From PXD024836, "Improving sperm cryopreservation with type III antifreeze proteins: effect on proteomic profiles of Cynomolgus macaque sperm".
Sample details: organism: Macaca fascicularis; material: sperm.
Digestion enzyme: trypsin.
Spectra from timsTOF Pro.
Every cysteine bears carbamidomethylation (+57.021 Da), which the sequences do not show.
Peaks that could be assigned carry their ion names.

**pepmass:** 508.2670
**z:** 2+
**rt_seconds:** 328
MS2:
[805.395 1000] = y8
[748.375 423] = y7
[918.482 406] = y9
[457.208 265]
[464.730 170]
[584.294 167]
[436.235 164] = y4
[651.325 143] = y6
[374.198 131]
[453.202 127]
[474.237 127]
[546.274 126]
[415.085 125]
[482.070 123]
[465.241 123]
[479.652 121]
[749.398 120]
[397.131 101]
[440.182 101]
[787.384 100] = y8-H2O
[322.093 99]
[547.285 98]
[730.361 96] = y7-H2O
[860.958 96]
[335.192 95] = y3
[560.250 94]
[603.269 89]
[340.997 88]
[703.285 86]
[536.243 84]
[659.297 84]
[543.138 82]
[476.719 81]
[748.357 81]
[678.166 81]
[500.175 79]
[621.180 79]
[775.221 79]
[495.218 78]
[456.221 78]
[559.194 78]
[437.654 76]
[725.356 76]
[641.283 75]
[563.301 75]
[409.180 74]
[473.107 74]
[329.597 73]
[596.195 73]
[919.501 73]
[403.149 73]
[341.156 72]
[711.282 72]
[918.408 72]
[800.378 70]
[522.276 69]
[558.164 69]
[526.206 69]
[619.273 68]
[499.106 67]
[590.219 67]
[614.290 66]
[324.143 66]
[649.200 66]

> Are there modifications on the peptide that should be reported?
Negative.

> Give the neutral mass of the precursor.
In daltons, 1014.519, from (m/z − 1.00728) × 2.

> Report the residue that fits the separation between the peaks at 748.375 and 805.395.
That is a gap of 57.020, so it matches glycine (G) (residue mass 57.021).

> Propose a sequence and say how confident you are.
PLGPSQTTSK (confidence 99%)